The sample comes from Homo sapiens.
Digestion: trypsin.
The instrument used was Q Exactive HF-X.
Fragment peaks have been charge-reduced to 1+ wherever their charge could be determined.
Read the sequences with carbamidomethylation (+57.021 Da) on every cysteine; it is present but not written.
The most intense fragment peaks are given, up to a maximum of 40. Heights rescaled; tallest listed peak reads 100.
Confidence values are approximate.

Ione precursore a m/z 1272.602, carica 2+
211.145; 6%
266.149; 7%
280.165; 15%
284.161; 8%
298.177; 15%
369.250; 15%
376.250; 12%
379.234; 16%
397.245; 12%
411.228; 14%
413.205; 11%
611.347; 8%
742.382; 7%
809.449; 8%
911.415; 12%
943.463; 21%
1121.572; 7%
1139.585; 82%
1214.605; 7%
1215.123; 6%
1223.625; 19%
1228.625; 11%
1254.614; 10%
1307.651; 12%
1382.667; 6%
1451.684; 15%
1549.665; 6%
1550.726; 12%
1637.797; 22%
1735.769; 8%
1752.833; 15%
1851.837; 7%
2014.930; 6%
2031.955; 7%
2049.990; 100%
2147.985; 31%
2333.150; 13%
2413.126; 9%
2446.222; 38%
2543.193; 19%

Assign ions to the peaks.
411.23 y3 +TER[+6.0201]
611.35 y5 +SI
742.38 y6 +M
943.46 y8 +SN
1139.59 y10 +PV
1254.61 y11 +D
1382.67 y12 +Q
1549.67 y13 +S[+79.9663]
1735.77 y15 +SV
2147.99 y19
211.15 b2 +LP
298.18 b3 +S
397.25 b4 +V
809.45 b8
1121.57 y10-18
1451.68 y13-98
1637.80 y15-98
1752.83 y16-98
2049.99 y19-98
2333.15 y22-98
2413.13 y22-18
280.17 b3-18
379.23 b4-18
1307.65 b13-98
369.25 a4
1223.63 parent-98^2
266.15 internal PSV-18
284.16 internal PSV
413.21 internal PTVD

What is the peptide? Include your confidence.
LPSVPTVDSVS[+79.9663]QDPVSNMSITER[+6.0201]
Estimated confidence: near certain, 99%